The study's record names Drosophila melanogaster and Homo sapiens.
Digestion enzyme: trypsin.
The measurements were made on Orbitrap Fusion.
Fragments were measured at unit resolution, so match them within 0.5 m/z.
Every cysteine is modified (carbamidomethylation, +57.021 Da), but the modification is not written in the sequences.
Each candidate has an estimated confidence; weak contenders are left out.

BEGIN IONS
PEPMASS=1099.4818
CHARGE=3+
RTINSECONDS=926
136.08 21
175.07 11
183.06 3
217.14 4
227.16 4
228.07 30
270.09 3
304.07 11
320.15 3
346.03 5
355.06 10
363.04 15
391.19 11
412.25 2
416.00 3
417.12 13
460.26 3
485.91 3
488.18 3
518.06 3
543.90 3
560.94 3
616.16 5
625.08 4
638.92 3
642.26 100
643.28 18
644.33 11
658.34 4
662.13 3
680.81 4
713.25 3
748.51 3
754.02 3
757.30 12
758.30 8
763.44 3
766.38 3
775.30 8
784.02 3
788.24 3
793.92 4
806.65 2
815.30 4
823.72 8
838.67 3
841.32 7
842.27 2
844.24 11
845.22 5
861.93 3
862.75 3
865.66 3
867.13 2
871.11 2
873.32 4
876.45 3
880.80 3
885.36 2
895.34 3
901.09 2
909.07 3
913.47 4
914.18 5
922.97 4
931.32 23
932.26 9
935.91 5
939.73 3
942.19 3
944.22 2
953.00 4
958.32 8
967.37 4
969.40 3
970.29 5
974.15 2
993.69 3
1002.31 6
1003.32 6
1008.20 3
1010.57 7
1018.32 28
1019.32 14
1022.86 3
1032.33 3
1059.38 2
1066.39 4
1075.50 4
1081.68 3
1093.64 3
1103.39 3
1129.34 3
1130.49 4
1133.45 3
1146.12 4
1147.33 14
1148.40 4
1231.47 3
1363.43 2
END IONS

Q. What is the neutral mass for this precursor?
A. A neutral mass of 3295.424 Da follows from (m/z − 1.00728) × 3.

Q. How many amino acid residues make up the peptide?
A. The peptide has 30 residues.

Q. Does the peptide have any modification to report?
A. Nope.

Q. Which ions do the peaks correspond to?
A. 136.08 is Y immonium; 175.07 is y1; 228.07 is b3; 304.07 is y2; 363.04 is a4; 391.19 is b4; 417.12 is y3; 488.18 is b5; 642.26 is y5; 643.28 is y5 iso1; 757.30 is y6; 844.24 is y7; 845.22 is y7 iso1; 873.32 is b8; 931.32 is y8; 932.26 is y8 iso1; 967.37 is b18++; 1018.32 is y9; 1019.32 is y9 iso1; 1103.39 is b10; 1147.33 is y10; 1148.40 is y10 iso1; 1231.47 is b11; 1363.43 is y12

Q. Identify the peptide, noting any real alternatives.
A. AGVYPEKQETQENGDESASEESSSDPQLER, 0.99

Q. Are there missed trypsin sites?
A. 1, located after K7.

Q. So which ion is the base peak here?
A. m/z: 642.26 | Ion: y5 | Description: the last 5 residues (PQLER), charge 1+

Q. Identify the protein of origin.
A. Dynamin (shi, P27619, Drosophila melanogaster), residues 619 to 648.